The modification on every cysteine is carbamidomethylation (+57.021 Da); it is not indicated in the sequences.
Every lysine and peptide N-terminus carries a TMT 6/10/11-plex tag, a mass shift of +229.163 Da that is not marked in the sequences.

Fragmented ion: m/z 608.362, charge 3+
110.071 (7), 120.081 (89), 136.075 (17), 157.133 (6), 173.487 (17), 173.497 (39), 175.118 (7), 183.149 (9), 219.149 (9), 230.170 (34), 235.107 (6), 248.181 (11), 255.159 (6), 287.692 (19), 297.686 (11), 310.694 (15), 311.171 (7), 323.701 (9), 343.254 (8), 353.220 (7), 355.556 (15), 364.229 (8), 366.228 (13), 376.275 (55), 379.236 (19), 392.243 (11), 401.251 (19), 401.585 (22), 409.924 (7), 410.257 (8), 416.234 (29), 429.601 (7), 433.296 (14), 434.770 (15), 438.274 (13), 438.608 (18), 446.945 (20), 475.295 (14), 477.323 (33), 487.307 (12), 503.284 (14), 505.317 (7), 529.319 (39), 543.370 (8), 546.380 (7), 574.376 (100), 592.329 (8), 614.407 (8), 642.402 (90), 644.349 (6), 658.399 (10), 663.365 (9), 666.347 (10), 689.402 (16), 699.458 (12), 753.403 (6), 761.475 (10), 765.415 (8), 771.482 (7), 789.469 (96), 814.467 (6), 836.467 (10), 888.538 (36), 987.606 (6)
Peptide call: ADLIFVVFDPTK
Match confidence: near certain, 99%
Modifications: only the fixed ones; Monoisotopic mass: 1822.0646 Da; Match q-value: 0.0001; Protein: Sarcalumenin (SRL, F1RK48); Protein positions: 549-560; Taxon: Sus scrofa; Measured neutral mass: 1822.064 Da; Residues whose order the peaks leave open: A1-D2
Peaks accounted for:
m/z 120.08: immonium F
m/z 230.17: whole tag
m/z 287.69: y3^2
m/z 376.28: y1
m/z 416.23: b2
m/z 477.32: y2
m/z 529.32: b3
m/z 574.38: y3
m/z 614.41: a4
m/z 642.40: b4
m/z 689.40: y4
m/z 761.48: a5
m/z 789.47: b5
m/z 836.47: y5
m/z 888.54: b6
m/z 987.61: b7

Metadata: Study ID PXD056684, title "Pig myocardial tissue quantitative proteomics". The sample was taken from Sus scrofa domesticus. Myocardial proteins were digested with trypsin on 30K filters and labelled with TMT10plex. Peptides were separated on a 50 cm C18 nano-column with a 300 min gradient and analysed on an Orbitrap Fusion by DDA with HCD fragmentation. Peptides were generated by digestion with trypsin. Which instrument and fragmentation? Orbitrap Fusion and HCD.